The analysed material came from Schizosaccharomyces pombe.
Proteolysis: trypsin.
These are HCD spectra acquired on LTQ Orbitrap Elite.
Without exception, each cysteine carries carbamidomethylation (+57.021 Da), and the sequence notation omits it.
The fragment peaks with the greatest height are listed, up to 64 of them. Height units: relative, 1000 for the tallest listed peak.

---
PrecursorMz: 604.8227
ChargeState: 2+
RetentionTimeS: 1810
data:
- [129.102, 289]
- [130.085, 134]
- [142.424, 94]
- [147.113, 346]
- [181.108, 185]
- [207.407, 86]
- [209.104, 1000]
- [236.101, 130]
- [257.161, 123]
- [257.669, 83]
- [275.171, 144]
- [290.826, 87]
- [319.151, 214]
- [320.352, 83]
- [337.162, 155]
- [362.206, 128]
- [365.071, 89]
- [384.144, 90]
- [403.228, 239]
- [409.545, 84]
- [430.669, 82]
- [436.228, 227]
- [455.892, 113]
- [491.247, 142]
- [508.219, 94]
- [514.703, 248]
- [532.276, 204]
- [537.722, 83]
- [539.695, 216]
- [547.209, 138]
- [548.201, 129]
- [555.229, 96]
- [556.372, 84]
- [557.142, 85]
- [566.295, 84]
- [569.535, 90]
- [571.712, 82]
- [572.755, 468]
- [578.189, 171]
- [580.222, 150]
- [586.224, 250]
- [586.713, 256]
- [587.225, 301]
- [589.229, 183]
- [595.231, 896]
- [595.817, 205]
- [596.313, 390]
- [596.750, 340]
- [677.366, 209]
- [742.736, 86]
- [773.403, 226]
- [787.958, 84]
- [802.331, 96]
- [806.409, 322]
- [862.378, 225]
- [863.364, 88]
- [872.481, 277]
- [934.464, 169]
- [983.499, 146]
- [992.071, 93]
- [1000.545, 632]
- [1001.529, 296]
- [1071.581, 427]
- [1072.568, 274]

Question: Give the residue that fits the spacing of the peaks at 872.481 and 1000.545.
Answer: Observed 128.064, residue mass 128.059, matched to glutamine (Q).

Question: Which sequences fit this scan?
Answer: HAQVQLEQQK
Estimated probability: 99%

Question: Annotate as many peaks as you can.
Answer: 129.102 = y1-H2O, 130.085 = y1-NH3, 147.113 = y1, 181.108 = a2, 209.104 = b2, 257.161 = y2-H2O, 275.171 = y2, 319.151 = b3-H2O, 337.162 = b3, 403.228 = y3, 436.228 = b4, 532.276 = y4, 595.817 = precursor-H2O^2, 596.313 = precursor-NH3^2, 677.366 = b6, 773.403 = y6, 806.409 = b7, 872.481 = y7, 934.464 = b8, 983.499 = y8-NH3, 1000.545 = y8, 1071.581 = y9

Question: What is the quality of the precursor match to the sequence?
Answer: With a calculated m/z of 604.8227, the error comes to -0.1 ppm.

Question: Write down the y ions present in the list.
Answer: y1, y2, y3, y4, y6, y7, y8 and y9.

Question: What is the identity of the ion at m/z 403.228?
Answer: The peak at m/z 403.228 comes from y3, that is, the last 3 residues (QQK), charge 1+.

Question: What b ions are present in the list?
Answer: b2, b3, b4, b6, b7 and b8.